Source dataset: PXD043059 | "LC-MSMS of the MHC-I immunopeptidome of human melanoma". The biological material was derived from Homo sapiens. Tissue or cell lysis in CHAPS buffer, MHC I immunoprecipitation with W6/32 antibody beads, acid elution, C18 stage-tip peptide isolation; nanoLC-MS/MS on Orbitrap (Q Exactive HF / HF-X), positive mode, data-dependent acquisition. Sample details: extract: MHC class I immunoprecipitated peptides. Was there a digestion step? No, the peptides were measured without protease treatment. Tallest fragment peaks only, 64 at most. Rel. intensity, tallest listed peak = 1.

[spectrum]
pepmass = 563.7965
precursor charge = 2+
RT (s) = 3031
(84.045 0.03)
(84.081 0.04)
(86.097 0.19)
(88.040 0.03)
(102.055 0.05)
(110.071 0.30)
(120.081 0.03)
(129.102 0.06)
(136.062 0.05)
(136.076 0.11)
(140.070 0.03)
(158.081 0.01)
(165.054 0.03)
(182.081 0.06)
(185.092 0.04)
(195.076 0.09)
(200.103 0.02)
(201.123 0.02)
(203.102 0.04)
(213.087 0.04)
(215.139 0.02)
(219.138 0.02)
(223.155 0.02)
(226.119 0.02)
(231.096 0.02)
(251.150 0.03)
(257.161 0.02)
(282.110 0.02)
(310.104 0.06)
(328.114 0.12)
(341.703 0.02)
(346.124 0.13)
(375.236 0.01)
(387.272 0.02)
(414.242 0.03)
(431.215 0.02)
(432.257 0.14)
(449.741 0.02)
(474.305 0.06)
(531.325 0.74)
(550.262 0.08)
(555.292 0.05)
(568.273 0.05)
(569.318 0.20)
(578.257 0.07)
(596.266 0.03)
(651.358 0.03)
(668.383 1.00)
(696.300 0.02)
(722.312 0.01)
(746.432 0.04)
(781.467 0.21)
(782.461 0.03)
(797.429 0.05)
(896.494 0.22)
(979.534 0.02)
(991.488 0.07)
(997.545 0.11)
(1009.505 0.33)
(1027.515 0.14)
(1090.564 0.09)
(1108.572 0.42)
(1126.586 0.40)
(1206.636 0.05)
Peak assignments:
387.27	y3
474.31	y4
531.33	y5
668.38	y6
781.47	y7
896.49	y8
997.55	y9
231.10	b2
346.12	b3
596.27	b5
1009.51	b9
257.16	y2-NH3
651.36	y6-NH3
979.53	y9-H2O
213.09	b2-H2O
328.11	b3-H2O
578.26	b5-H2O
722.31	b7-H2O
991.49	b9-H2O
102.06	a1
203.10	a2
568.27	a5
1126.59	parent
201.12	int. SL
223.16	int. LH-CO
251.15	int. LH
414.24	int. GSLR
84.05	Imm-E-H2O
86.10	Imm-L/I
88.04	Imm-D
110.07	Imm-H
Candidate sequences:
* ETDLHGSLRV 99%
Modified residues: none
Elemental formula: C47H79N15O17
Monoisotopic mass: 1125.5778 Da
Matched intensity: 68%
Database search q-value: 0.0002
Protein: Ubiquitin-conjugating enzyme E2 Z (UBE2Z, Q9H832)
Neutral mass: 1125.578 Da